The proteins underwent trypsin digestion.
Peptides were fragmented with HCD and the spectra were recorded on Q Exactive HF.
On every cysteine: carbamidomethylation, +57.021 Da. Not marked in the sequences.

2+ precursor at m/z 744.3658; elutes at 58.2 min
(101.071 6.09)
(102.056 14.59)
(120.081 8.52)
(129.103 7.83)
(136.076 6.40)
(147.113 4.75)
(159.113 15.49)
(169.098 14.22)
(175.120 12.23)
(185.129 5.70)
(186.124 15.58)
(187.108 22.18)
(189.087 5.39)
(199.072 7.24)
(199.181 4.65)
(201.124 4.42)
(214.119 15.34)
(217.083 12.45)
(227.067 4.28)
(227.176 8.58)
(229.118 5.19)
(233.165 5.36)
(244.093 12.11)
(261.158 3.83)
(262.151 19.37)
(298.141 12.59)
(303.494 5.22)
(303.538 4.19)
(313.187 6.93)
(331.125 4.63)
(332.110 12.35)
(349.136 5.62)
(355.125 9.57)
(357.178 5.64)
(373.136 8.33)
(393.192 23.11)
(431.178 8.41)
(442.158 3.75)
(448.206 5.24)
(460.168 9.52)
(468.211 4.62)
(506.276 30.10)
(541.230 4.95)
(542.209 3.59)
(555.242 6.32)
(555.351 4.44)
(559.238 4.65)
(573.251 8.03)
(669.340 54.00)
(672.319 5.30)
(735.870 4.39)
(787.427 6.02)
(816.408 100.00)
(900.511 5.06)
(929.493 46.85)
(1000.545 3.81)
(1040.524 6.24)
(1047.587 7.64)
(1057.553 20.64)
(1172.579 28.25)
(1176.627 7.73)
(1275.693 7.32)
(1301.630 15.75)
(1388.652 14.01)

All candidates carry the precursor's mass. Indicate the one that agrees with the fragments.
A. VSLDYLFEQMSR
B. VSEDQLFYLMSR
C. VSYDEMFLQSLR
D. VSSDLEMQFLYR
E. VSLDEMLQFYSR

Answer: B, VSEDQLFYLMSR.

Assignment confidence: 0.99
Annotated peaks:
immonium Q	101.071
immonium E	102.056
immonium F	120.081
immonium Y	136.076
a2	159.113
b2-H2O	169.098
y1	175.120
b2	187.108
internal SE-CO	189.087
internal SE-H2O	199.072
internal SE	217.083
internal LF-CO	233.165
internal DQ	244.093
internal LF	261.158
y2	262.151
b3-H2O	298.141
internal SED	332.110
internal EDQ-H2O	355.125
internal DQL	357.178
internal EDQ	373.136
y3	393.192
b4	431.178
internal SEDQ	460.168
y4	506.276
b5-H2O	541.230
b5-NH3	542.209
b5	559.238
y5	669.340
b6	672.319
y6	816.408
y7	929.493
y8-NH3	1040.524
y8	1057.553
y9	1172.579
y10	1301.630
y11	1388.652